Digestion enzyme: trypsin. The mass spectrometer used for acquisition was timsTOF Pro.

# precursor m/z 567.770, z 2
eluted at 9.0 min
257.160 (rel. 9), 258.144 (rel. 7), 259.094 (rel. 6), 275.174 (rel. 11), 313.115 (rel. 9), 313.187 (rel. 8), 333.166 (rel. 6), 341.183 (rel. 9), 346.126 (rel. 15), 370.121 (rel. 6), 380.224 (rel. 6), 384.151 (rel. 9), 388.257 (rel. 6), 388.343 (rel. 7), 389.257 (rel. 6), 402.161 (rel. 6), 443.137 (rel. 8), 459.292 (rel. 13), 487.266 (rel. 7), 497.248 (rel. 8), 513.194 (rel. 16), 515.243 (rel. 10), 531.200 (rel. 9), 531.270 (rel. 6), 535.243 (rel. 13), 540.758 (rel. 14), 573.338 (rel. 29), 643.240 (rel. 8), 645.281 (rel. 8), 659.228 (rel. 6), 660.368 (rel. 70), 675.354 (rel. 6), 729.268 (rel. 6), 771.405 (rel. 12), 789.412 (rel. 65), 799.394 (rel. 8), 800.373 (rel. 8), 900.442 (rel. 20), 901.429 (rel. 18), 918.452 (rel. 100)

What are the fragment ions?
275.174: y2; 388.257: y3; 459.292: y4; 573.338: y5; 660.368: y6; 789.412: y7; 918.452: y8; 346.126: b3; 257.160: y2-H2O; 258.144: y2-NH3; 771.405: y7-H2O; 900.442: y8-H2O; 901.429: y8-NH3; 515.243: y9-H2O²⁺; 729.268: b7-H2O; 259.094: internal EE; 313.187: internal ALQ; 402.161: internal ESNA

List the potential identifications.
{"SEEESNALQK": "99%"}

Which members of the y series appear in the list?
y2, y3, y4, y5, y6, y7 and y8.